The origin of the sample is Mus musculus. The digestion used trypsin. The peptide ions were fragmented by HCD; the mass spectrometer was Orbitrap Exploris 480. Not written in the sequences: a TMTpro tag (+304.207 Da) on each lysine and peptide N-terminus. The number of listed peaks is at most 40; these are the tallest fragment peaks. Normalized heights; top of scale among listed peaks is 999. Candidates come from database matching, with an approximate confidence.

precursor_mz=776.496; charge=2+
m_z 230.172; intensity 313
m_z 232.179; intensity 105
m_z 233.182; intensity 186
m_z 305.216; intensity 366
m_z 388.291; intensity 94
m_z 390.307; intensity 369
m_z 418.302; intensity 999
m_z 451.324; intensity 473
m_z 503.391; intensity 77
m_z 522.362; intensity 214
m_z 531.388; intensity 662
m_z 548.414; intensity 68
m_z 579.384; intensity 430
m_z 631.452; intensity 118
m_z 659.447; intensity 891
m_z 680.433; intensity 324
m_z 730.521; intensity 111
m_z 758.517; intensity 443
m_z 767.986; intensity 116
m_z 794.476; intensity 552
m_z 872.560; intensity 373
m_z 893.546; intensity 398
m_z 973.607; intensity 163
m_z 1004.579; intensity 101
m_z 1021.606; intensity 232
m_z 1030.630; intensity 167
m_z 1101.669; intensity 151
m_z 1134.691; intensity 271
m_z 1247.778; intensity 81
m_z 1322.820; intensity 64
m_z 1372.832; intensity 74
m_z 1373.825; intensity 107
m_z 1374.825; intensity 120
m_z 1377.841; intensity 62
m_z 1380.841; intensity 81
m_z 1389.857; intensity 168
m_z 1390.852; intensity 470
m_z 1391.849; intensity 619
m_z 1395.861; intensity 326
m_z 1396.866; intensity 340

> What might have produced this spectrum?
LLQVNTGAK (99%)

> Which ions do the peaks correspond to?
451.32 = y(1), 522.36 = y(2), 579.38 = y(3), 680.43 = y(4), 794.48 = y(5), 893.55 = y(6), 1021.61 = y(7), 1134.69 = y(8), 418.30 = b(1), 531.39 = b(2), 659.45 = b(3), 758.52 = b(4), 872.56 = b(5), 973.61 = b(6), 1030.63 = b(7), 1101.67 = b(8), 1004.58 = y(7)-NH3, 390.31 = a(1), 503.39 = a(2), 631.45 = a(3), 730.52 = a(4), 767.99 = parent-NH3^2+, 305.22 = tag ion

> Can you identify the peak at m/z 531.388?
m/z 531.388 = b(2); the first 2 residues (LL), charge 1+.

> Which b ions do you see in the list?
b1, b2, b3, b4, b5, b6, b7 and b8.

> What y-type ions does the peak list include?
y1, y2, y3, y4, y5, y6, y7 and y8.